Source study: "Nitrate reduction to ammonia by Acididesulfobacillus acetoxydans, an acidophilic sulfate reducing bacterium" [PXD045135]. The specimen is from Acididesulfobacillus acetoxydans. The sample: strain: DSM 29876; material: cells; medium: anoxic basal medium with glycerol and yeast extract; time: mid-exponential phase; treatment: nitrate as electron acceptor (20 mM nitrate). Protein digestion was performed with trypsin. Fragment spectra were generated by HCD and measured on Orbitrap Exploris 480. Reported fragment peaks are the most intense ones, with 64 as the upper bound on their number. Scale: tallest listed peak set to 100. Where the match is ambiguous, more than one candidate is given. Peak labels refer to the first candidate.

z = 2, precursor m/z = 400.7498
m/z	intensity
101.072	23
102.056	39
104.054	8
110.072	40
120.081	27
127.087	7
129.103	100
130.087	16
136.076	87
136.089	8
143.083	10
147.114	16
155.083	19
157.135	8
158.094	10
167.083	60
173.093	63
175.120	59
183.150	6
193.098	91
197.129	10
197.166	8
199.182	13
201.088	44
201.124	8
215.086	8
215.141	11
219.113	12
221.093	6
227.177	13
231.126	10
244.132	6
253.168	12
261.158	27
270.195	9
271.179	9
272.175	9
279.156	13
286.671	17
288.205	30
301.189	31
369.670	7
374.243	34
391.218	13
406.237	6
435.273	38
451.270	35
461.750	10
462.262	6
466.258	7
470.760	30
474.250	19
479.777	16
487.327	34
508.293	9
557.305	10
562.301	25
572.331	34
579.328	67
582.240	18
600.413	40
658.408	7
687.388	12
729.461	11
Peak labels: 147.114 -> y1 +K, 261.158 -> y2 +N, 374.243 -> y3 +L, 487.327 -> y4 +L, 600.413 -> y5 +I, 729.461 -> y6 +E, 201.088 -> b2 +AE, 129.103 -> y1-H2O, 130.087 -> y1-NH3, 244.132 -> y2-NH3, 173.093 -> a2, 102.056 -> imm(E)
Best match: AEILLNK
Est. probability: 0.99
Lower-ranked matches: none found
Modifications: none | Precursor error: +5.9 ppm | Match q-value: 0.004 | Protein: CO-methylating acetyl-CoA synthase (DEACI_1304, A0A8S0WGF2) | Residues: 36-42 | Species: Acididesulfobacillus acetoxydans | Measured neutral mass: 799.485 Da